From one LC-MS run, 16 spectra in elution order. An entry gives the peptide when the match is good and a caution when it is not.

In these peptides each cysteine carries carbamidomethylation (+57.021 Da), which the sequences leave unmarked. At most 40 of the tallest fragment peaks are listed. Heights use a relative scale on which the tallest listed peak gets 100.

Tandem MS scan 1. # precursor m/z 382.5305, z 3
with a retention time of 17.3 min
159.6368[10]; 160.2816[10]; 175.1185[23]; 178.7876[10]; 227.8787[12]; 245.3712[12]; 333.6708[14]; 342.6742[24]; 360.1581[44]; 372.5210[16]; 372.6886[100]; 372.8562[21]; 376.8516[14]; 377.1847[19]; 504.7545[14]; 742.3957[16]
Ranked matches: unidentified
Observed mass: 1144.570 Da

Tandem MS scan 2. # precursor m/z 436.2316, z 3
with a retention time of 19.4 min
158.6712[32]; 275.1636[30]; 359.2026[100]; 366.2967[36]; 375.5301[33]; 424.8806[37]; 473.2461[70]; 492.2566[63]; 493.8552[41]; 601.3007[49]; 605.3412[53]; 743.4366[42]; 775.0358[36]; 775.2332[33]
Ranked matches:
- HPGTVITQNPSR: 90%
Calculated mass: 1305.6789 Da | Observed mass: 1305.673 Da
Marked peaks:
  359.20 y3
  473.25 y4
  601.30 y5
  492.26 b5
  605.34 b6

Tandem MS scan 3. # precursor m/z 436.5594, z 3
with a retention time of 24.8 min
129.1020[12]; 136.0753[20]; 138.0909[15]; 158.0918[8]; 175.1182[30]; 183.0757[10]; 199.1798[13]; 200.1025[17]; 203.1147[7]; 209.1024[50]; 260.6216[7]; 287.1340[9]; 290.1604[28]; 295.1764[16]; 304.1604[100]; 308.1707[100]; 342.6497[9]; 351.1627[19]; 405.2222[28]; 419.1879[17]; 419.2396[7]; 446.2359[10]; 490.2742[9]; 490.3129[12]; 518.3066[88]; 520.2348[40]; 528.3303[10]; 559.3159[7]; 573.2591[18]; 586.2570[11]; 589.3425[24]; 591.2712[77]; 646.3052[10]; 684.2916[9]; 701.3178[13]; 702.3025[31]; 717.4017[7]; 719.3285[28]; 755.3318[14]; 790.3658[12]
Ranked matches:
- HAVPLAQATDER: 99%
Calculated mass: 1306.6630 Da | Observed mass: 1306.656 Da
Marked peaks:
  175.12 y1
  304.16 y2
  419.19 y3
  520.23 y4
  260.62 y4++
  591.27 y5
  719.33 y6
  790.37 y7
  209.10 b2
  308.17 b3
  405.22 b4
  203.11 b4++
  518.31 b5
  589.34 b6
  295.18 b6++
  717.40 b7
  158.09 y1-NH3
  287.13 y2-NH3
  573.26 y5-H2O
  701.32 y6-H2O
  702.30 y6-NH3
  351.16 y6-H2O++
  290.16 b3-H2O
  490.31 a5
  200.10 int(AQ)

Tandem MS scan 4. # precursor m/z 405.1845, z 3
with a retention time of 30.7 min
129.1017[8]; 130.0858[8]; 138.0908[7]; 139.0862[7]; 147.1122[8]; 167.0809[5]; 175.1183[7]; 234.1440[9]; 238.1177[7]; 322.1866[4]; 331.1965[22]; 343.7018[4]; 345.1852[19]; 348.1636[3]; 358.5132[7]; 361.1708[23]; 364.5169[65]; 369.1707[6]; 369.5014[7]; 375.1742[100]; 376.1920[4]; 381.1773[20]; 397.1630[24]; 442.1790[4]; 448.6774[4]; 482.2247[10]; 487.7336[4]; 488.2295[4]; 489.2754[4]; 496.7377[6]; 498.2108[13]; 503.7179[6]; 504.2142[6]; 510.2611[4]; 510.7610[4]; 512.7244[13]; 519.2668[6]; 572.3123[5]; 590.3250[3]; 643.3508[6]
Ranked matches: none found
Observed mass: 1212.532 Da

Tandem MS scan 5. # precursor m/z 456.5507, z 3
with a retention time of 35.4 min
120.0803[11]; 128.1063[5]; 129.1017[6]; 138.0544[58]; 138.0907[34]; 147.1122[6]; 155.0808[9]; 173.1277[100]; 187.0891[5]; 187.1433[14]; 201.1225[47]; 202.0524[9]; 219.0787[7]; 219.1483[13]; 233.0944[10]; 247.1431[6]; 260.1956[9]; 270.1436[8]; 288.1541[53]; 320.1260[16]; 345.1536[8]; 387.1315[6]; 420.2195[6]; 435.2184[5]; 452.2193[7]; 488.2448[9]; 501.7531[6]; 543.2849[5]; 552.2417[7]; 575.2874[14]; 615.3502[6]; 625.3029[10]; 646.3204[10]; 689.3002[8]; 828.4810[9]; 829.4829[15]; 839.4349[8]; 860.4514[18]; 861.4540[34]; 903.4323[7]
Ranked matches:
- AM[Oxidation]FVTLHTEM[Oxidation]R: 90%
Calculated mass: 1366.6373 Da | Observed mass: 1366.630 Da
Marked peaks:
  552.24 y4
  689.30 y5
  345.15 y5++
  903.43 y7
  452.22 y7++
  501.75 y8++
  575.29 y9++
  219.08 b2
  488.24 y4-CH4SO
  625.30 y5-CH4SO
  839.43 y7-CH4SO
  420.22 y7-CH4SO++
  543.28 y9-CH4SO++
  155.08 b2-CH4SO
  615.35 b6-CH4SO
  435.22 prec-CH4SO+++
  120.08 imm(F)

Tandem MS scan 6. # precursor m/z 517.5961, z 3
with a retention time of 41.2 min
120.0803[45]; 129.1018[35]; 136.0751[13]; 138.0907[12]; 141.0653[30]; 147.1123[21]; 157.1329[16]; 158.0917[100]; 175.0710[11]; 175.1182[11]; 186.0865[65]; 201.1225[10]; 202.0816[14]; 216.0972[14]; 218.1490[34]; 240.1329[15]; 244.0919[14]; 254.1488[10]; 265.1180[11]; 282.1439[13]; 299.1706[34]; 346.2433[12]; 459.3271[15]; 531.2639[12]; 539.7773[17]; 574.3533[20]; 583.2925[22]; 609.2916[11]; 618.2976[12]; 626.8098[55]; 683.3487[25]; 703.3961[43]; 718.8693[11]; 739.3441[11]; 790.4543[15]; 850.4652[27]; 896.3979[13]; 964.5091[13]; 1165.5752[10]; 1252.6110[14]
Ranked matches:
- NAISSNNFEDLKAK: 99%
Calculated mass: 1549.7736 Da | Observed mass: 1549.766 Da
Marked peaks:
  147.11 y1
  218.15 y2
  346.24 y3
  459.33 y4
  574.35 y5
  703.40 y6
  850.47 y7
  964.51 y8
  539.78 y9++
  1165.58 y10
  583.29 y10++
  1252.61 y11
  626.81 y11++
  683.35 y12++
  718.87 y13++
  186.09 b2
  299.17 b3
  129.10 y1-H2O
  201.12 y2-NH3
  531.26 y9-NH3++
  618.30 y11-NH3++
  282.14 b3-NH3
  158.09 a2
  175.07 int(SS)
  202.08 int(SN)
  120.08 imm(F)

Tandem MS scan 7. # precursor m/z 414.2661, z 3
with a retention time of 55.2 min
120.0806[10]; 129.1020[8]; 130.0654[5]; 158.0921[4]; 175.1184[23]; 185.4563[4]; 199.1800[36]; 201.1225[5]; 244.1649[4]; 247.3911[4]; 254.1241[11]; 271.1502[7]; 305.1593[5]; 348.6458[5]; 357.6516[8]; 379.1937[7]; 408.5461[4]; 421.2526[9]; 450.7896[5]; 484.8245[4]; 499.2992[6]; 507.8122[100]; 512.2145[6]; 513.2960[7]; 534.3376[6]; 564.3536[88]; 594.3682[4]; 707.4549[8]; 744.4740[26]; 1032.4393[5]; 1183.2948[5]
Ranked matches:
- LLPPIRRTFK: 60%
Observed mass: 1239.776 Da
Marked peaks:
  507.81 y8++
  564.35 y9++
  129.10 y1-H2O
  499.30 y8-NH3++
  199.18 a2
  120.08 imm(F)

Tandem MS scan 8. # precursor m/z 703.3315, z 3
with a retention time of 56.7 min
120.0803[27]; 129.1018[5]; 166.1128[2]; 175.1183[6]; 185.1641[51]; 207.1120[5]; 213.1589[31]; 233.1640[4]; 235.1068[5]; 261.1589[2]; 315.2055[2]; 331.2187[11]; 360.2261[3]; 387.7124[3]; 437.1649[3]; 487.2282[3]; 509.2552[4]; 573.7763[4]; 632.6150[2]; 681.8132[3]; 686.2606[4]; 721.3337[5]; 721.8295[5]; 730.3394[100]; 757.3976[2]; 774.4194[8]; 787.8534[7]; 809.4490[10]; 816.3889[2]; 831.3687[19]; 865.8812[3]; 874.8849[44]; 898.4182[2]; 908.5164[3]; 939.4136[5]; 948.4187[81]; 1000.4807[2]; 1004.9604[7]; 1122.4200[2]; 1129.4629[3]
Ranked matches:
- VLFSSDPSEEGADLSQDRR: 99%
Calculated mass: 2106.9818 Da | Observed mass: 2106.973 Da
Marked peaks:
  175.12 y1
  331.22 y2
  166.11 y2++
  774.42 y6
  387.71 y6++
  509.26 y9++
  573.78 y10++
  681.81 y12++
  730.34 y13++
  787.85 y14++
  831.37 y15++
  874.88 y16++
  948.42 y17++
  632.62 y17+++
  1004.96 y18++
  213.16 b2
  360.23 b3
  757.40 y6-NH3
  1000.48 y9-NH3
  721.33 y13-H2O++
  721.83 y13-NH3++
  865.88 y16-H2O++
  939.41 y17-H2O++
  185.16 a2
  207.11 int(FS-CO)
  233.16 int(LF-CO)
  235.11 int(FS)
  261.16 int(LF)
  437.16 int(FSSD)
  120.08 imm(F)

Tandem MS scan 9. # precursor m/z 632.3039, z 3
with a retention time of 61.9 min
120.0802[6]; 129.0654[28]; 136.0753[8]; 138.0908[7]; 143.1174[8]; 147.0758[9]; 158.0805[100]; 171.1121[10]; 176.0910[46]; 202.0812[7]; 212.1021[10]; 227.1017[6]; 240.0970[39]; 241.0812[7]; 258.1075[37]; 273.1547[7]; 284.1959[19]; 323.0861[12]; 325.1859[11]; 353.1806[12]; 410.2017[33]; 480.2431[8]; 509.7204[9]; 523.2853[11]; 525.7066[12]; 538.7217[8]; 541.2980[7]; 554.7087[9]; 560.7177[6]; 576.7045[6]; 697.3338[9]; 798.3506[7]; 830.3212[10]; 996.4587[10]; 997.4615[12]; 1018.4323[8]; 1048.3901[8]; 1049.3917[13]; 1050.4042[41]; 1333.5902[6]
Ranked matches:
- SGGVTTPEGISSQDVAFDK: 60%
Observed mass: 1893.890 Da
Marked peaks:
  480.24 y4
  996.46 y9
  202.08 b3
  120.08 imm(F)
  997.46 y9 13C

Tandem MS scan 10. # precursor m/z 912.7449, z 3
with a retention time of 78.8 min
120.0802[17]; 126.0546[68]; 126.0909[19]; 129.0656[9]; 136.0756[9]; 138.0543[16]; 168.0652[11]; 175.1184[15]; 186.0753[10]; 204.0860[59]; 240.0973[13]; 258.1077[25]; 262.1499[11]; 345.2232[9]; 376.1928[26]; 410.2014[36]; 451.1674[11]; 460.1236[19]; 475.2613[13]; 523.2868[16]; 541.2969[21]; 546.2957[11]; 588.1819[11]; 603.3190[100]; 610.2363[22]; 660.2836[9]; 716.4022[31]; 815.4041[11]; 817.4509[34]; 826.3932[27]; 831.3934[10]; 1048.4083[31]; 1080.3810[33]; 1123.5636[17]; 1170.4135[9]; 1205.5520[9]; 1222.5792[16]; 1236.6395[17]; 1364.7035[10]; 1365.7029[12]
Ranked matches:
- [Acetyl]-MPSCPGEM[Oxidation]VRISFM[Oxidation]VAHEQVNSR: 25%
- [Acetyl]-M[Oxidation]PSCPGEMVRISFM[Oxidation]VAHEQVNSR: 25%
- [Acetyl]-M[Oxidation]PSCPGEM[Oxidation]VRISFMVAHEQVNSR: 10%
Observed mass: 2735.213 Da
Marked peaks (top candidate):
  175.12 y1
  262.15 y2
  376.19 y3
  475.26 y4
  603.32 y5
  120.08 imm(F)

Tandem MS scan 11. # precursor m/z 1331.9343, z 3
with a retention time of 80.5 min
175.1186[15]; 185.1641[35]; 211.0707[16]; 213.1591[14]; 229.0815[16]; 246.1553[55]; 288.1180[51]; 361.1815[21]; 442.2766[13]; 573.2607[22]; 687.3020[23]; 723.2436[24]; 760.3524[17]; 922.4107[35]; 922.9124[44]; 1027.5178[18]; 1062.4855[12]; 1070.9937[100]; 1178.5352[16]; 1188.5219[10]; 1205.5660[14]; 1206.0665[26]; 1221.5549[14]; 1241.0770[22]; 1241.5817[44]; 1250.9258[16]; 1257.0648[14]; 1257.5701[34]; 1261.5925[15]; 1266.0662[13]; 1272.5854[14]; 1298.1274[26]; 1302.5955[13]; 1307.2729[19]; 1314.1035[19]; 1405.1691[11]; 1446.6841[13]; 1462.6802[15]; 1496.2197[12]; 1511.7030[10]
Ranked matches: unassigned
Observed mass: 3992.781 Da

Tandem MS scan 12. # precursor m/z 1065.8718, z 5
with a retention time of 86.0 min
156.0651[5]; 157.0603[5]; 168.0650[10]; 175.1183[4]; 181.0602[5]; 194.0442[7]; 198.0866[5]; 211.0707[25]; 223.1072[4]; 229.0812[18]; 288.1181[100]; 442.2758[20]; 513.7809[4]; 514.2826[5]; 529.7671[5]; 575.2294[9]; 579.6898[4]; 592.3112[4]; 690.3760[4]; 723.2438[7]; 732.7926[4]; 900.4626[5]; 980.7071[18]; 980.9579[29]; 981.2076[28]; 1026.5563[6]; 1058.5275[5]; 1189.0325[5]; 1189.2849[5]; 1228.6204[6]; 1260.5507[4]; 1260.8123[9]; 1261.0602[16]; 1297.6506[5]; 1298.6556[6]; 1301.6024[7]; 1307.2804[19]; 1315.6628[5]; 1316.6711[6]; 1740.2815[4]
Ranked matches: unknown
Observed mass: 5324.323 Da

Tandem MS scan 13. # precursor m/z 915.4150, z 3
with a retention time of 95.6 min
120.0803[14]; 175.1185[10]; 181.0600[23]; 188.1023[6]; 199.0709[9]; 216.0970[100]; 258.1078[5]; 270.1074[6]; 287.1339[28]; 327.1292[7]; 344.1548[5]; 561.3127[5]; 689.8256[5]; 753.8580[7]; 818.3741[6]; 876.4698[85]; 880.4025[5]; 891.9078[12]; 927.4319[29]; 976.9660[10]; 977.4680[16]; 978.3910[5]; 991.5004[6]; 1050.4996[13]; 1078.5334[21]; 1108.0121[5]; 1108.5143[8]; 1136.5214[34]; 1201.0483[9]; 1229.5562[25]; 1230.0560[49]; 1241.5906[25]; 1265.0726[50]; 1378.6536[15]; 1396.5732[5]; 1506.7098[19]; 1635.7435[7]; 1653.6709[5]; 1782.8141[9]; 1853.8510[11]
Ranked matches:
- SQAGEGDFVAFEGAHYSDPAFSWLR: 99%
Calculated mass: 2743.2303 Da | Observed mass: 2743.223 Da
Marked peaks:
  175.12 y1
  561.31 y4
  876.47 y7
  991.50 y8
  1078.53 y9
  1241.59 y10
  1378.65 y11
  689.83 y11++
  1506.71 y13
  753.86 y13++
  1635.74 y14
  818.37 y14++
  1782.81 y15
  891.91 y15++
  1853.85 y16
  927.43 y16++
  976.97 y17++
  1050.50 y18++
  1108.01 y19++
  1136.52 y20++
  1201.05 y21++
  1229.56 y22++
  1265.07 y23++
  216.10 b2
  287.13 b3
  344.15 b4
  199.07 b2-NH3
  270.11 b3-NH3
  327.13 b4-NH3
  188.10 a2
  258.11 int(AGE)
  120.08 imm(F)
  977.47 y17++ 13C
  1108.51 y19++ 13C
  1230.06 y22++ 13C

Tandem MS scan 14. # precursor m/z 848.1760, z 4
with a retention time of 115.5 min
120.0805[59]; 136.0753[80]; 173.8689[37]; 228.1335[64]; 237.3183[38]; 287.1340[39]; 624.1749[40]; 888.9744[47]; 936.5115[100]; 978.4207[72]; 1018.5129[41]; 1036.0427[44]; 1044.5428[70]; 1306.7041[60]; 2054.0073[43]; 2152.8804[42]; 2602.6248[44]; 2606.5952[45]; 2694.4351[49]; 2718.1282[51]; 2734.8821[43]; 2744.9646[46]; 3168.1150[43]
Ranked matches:
- QGTSIDM[Oxidation]LDVQVFYTANALEQLPHEVLVDK: 60%
Observed mass: 3388.675 Da
Marked peaks:
  936.51 y8
  1306.70 y11
  888.97 y16++
  287.13 b3
  120.08 imm(F)
  136.08 imm(Y)

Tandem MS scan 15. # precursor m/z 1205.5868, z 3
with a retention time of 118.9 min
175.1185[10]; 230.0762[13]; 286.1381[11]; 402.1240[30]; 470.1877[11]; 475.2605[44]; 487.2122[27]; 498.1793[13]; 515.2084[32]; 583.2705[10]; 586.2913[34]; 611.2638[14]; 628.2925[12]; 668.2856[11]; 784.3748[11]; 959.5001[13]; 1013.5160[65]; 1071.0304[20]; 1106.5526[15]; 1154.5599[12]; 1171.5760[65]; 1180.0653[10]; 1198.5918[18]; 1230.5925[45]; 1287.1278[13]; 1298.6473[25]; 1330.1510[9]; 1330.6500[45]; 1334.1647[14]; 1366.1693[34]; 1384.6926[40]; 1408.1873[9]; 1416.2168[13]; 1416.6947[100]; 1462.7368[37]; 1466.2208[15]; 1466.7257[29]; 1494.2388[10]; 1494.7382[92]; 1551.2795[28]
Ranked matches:
- NDDGLLGVTASITM[Oxidation]ANGIQLQVTDPDRNVDTAQR: 90%
Calculated mass: 3613.7642 Da | Observed mass: 3613.739 Da
Marked peaks:
  175.12 y1
  475.26 y4
  959.50 y8
  1171.58 y10
  586.29 y10++
  1013.52 y18++
  1330.15 y24++
  1494.24 y28++
  230.08 b2
  402.12 b4
  515.21 b5
  628.29 b6
  784.37 b8
  1154.56 y10-NH3
  498.18 b5-NH3
  611.26 b6-NH3
  668.29 b7-NH3
  487.21 a5
  286.14 int(DGL)

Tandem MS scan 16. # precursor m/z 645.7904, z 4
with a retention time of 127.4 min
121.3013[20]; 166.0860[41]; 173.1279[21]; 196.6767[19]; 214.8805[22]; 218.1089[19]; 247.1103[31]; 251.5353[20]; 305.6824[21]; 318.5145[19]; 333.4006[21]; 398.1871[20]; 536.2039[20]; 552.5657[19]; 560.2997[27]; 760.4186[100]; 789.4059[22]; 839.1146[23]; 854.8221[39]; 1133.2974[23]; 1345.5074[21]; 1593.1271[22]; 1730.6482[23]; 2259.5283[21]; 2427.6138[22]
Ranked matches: unassigned
Observed mass: 2579.132 Da

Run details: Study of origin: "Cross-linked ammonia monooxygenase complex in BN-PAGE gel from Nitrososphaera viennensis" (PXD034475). Sample: Nitrososphaera viennensis EN76. Sample details: strain: EN76; material: membrane protein complex (ammonia monooxygenase band); treatment: DSSO cross-linking; medium: freshwater medium with ammonium chloride and pyruvate, continuous culture; extract: DDM membrane extract, BN-PAGE band 7. Proteins were subjected to digestion with trypsin. Run on Q Exactive HF, fragmented with HCD.